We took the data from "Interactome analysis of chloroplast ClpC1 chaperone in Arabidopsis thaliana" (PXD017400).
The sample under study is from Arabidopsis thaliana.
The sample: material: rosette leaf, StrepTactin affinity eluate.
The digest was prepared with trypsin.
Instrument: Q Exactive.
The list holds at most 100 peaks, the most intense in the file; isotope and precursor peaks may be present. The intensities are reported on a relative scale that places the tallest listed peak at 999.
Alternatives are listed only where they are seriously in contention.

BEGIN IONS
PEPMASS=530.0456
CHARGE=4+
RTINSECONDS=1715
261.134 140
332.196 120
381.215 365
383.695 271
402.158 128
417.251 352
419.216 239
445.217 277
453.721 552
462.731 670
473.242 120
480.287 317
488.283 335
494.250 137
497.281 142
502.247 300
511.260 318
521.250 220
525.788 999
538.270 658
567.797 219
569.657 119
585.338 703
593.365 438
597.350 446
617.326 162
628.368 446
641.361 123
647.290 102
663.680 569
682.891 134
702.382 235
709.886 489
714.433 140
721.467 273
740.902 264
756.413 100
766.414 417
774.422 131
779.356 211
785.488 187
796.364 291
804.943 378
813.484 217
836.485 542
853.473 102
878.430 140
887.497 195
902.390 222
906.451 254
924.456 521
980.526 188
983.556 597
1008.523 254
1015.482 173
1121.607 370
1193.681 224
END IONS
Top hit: KGQSHVEASPLFDKLVFSK (probable)
PTMs: none | Molecular formula: C97H153N25O28 | Precursor mass error: +10.2 ppm | Backbone bonds with an ion: 13 of 18 | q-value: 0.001 | Precursor neutral mass: 2116.153 Da | Stretches of unproven order: G2-H5, F17-K19
Labelled peaks: 525.788 -> p-17(4+); 462.731 -> b9(2+); 538.270 -> b5; 983.556 -> y8; 663.680 -> y18(3+); 453.721 -> b9-18(2+); 836.485 -> y7; 924.456 -> b9; 597.350 -> y10(2+); 593.365 -> y5; 381.215 -> y3; 511.260 -> b10(2+); 480.287 -> y4; 502.247 -> b10-18(2+); 721.467 -> y6; 383.695 -> b7(2+); 740.902 -> y13(2+); 906.451 -> b9-18; 419.216 -> b8(2+); 1193.681 -> y10; 521.250 -> b5-17; 567.797 -> b11(2+); 473.242 -> PLFD internal